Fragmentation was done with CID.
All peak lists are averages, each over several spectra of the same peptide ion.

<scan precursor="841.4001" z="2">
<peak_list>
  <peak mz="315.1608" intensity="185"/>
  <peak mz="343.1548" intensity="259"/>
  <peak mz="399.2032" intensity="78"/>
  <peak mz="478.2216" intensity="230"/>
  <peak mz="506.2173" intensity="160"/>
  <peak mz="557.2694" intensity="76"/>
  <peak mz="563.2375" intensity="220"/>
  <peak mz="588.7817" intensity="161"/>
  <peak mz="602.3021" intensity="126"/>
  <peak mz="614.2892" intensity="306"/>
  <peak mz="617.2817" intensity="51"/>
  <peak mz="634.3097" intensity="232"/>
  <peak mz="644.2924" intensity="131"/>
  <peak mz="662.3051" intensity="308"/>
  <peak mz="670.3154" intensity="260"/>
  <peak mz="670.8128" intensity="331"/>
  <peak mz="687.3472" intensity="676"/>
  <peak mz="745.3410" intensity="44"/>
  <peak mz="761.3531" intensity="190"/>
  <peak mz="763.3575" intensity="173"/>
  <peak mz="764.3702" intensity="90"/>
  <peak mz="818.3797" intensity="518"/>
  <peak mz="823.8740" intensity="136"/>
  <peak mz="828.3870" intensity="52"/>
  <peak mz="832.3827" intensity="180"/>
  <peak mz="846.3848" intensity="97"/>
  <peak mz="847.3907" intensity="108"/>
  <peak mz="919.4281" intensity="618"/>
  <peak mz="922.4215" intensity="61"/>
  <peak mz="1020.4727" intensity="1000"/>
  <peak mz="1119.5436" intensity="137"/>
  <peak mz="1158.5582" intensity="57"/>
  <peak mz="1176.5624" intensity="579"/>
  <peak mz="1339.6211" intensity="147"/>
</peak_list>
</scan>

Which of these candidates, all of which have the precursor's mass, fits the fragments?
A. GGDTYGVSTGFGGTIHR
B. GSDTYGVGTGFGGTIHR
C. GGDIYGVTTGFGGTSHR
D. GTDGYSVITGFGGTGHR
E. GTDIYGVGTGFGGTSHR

GGDIYGVTTGFGGTSHR, listed as C. For the b and y ions, the match counts are 0 for A, 1 for B, 17 for C, 0 for D and 7 for E.

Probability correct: 0.99
Annotation: {"a4": 315.1608, "b4": 343.1548, "y3": 399.2032, "a5": 478.2216, "b5": 506.2173, "y5": 557.2694, "b6": 563.2375, "y12(2+)": 588.7817, "y6": 614.2892, "a7": 634.3097, "b7-H2O": 644.2924, "b7": 662.3051, "y13(2+)": 670.3154, "y13(2+) M+1": 670.8128, "b8-H2O": 745.3410, "y7": 761.3531, "b8": 763.3575, "b8 M+1": 764.3702, "y8": 818.3797, "precursor-H2O(2+)": 832.3827, "b9-H2O": 846.3848, "y9": 919.4281, "y10": 1020.4727, "y11": 1119.5436, "y12-H2O": 1158.5582, "y12": 1176.5624, "y13": 1339.6211}